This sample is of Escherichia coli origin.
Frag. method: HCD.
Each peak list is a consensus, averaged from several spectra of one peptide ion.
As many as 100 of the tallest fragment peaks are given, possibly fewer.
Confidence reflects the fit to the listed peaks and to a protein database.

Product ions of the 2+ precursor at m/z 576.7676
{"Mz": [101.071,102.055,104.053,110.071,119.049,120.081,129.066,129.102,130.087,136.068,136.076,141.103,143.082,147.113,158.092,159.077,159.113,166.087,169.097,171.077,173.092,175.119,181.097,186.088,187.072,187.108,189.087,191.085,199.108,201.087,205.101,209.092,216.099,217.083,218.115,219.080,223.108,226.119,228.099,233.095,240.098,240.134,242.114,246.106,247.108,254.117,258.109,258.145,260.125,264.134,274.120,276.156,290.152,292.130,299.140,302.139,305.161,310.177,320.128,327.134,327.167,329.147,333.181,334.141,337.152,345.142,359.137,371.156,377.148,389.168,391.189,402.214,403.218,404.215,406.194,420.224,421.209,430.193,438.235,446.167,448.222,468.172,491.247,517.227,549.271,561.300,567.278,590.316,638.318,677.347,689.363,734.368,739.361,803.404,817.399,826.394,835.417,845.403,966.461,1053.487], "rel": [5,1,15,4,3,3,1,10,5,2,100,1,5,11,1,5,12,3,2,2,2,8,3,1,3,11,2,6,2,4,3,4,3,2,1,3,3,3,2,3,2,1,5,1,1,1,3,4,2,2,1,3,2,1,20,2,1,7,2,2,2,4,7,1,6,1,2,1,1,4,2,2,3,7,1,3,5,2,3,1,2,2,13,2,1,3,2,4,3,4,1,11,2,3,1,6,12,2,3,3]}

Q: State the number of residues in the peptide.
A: Its length is 10 residues.

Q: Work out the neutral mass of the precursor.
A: The value is 1151.521 Da, the product of (m/z − 1.00728) and 2.

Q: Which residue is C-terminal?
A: It is arginine (R).

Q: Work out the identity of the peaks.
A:
- y1, 175.119
- y3, 391.189
- y5, 561.300
- y6, 689.363
- y7, 803.404
- y7^2, 402.214
- y8, 966.461
- b2, 187.072
- y1-NH3, 158.092
- b4-H2O, 446.167
- a2, 159.077
- internal GLS-H2O, 240.134
- internal GLS, 258.145
- Imm-Q, 101.071
- Imm-E, 102.055
- Imm-Y, 136.076

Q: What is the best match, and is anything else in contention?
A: DAYNQGLSER
Est. probability: 95%
Other contenders: none
Another precursor seems to contribute: YYSTAEQYK [z=2] - y1 147.113, y2 310.177, b2 327.134, y3 438.235, y4 567.278, y5 638.318, y6 739.361, y7 826.394